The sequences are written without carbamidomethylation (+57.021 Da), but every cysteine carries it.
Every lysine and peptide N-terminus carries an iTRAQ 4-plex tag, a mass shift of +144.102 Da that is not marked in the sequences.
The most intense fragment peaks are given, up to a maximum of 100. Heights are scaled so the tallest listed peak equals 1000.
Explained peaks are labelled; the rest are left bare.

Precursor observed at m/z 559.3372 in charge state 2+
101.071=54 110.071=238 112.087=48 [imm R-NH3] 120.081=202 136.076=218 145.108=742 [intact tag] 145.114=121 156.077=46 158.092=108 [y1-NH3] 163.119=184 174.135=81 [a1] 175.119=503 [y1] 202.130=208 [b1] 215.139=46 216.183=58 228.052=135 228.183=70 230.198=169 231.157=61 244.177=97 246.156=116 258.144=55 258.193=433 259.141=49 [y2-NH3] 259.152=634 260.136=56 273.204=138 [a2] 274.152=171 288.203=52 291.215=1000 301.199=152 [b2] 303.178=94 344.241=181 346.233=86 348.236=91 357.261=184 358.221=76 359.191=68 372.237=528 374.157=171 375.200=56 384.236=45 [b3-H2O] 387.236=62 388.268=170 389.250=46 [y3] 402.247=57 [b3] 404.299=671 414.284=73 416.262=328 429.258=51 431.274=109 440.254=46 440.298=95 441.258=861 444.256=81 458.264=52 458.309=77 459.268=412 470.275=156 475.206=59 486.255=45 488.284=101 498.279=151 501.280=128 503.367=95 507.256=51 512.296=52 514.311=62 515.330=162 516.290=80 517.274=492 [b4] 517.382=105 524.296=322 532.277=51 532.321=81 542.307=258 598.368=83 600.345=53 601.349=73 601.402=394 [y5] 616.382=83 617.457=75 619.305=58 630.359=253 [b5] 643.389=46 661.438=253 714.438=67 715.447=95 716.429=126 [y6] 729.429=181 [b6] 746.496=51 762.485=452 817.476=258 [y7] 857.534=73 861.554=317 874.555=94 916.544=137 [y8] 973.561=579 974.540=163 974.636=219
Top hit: GVTDIVITR
Chance of being right: 99%
Alternative assignments: none
Molecular formula: C46[13C]3H88N13[15N]O15; Calculated monoisotopic mass: 1116.6625 Da; Share of listed intensity explained: 23%; Protein match: 2-oxoglutarate and iron-dependent oxygenase domain-containing protein 3 (Ogfod3, Q9D136); Protein's organism: Mus musculus; Stretches of unproven order: I7-T8

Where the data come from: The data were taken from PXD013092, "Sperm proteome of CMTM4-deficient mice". The specimen is from Mus musculus. Experimental condition: material: sperm; itraq mix: Cmtm4 knockout and wild type. Digestion of the proteins employed trypsin. Run on Q Exactive.